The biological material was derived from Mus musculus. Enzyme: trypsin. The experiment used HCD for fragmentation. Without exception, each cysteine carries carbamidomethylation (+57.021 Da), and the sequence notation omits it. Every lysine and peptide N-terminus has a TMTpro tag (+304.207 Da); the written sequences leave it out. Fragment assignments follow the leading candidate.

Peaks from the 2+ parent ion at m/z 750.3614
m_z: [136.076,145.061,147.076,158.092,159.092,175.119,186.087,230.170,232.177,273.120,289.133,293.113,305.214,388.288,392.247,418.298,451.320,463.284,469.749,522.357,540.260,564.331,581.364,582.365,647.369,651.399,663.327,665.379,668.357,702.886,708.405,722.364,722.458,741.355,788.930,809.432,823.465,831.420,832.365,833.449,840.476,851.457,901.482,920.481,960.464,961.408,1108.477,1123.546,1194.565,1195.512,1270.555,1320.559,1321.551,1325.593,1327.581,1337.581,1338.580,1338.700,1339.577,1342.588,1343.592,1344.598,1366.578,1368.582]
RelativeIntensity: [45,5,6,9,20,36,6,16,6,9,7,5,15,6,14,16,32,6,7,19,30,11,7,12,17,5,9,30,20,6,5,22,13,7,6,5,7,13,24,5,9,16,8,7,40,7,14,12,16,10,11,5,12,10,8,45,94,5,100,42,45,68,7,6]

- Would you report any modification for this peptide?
  The answer is no.

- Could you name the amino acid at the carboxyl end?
  R, that is, arginine.

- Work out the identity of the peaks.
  {"imm. Y": 136.076, "y1-17": 158.092, "y1": 175.119, "y2-17": 289.133, "intact tag": 305.214, "b1": 392.247, "y4": 540.260, "b3": 668.357, "parent-18^2": 741.355, "b4": 831.420, "y6": 832.365, "b5": 960.464, "y7": 961.408, "y8": 1108.477, "b7": 1194.565, "b8": 1325.593}

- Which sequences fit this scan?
  - SFEYEYAMR, probability 0.99

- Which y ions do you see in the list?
  y1, y4, y6, y7 and y8.

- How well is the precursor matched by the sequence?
  Taking 750.3616 as the calculated m/z, the error equals -0.3 ppm.

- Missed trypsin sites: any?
  Zero missed sites.

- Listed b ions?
  b1, b3, b4, b5, b7 and b8.